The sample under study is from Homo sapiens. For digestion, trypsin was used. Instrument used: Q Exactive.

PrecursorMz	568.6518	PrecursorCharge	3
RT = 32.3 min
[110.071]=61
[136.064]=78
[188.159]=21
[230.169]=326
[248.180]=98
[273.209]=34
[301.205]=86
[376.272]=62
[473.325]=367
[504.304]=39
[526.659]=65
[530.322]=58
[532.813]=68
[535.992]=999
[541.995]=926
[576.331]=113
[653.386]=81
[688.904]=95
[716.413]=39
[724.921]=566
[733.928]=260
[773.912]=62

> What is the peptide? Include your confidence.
{"[TMT6plex]-AWYK[TMT6plex]GS[Phospho]PK[TMT6plex]": "confident"}

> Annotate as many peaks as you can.
230.169 tag ion; 273.209 a1; 301.205 b1; 376.272 y1; 473.325 y2; 504.304 b4^2; 532.813 b5^2; 535.992 parent-H3PO4^3; 653.386 y7-H3PO4^2

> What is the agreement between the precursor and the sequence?
We calculate m/z 568.6545, so the error is -4.7 ppm.

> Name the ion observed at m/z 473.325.
m/z 473.325 is labelled y2, which refers to the last 2 residues (PK), charge 1+.

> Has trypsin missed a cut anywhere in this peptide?
The number of missed sites is 1: after K4.